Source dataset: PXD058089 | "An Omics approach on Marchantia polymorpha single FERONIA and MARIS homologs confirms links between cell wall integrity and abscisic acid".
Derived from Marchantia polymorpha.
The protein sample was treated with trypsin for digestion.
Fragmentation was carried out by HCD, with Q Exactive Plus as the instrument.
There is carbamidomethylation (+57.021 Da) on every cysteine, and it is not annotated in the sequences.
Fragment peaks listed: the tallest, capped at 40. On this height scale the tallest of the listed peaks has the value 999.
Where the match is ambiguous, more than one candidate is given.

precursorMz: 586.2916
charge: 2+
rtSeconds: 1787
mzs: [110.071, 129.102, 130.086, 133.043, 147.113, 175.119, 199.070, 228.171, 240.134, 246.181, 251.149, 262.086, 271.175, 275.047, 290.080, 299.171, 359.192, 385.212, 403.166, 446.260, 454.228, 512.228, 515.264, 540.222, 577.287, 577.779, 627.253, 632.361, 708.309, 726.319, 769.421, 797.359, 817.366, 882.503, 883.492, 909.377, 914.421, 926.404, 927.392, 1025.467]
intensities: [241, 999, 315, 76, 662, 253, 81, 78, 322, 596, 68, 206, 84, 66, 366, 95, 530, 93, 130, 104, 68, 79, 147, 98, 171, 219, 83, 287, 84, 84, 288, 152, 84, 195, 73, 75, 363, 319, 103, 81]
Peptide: CELHSVAEVK
Reliability: high
Formula: C49H82N14O17S
Calculated monoisotopic mass: 1170.5703 Da
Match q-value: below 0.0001
Taxon: Marchantia polymorpha
Precursor neutral mass: 1170.569 Da
Stretches of unproven order: C1-E2
Fragment matches: imm H (110.071), y1-H2O (129.102), y1-NH3 (130.086), a1 (133.043), y1 (147.113), y2-H2O (228.171), y2 (246.181), LH internal (251.149), a2 (262.086), b2 (290.080), y7^2 (385.212), b3 (403.166), y4 (446.260), a4 (512.228), b4 (540.222), precursor-H2O^2 (577.287), precursor-NH3^2 (577.779), b5 (627.253), y6 (632.361), b6-H2O (708.309), b6 (726.319), y7 (769.421), b7 (797.359), y8 (882.503), b8 (926.404), b9 (1025.467)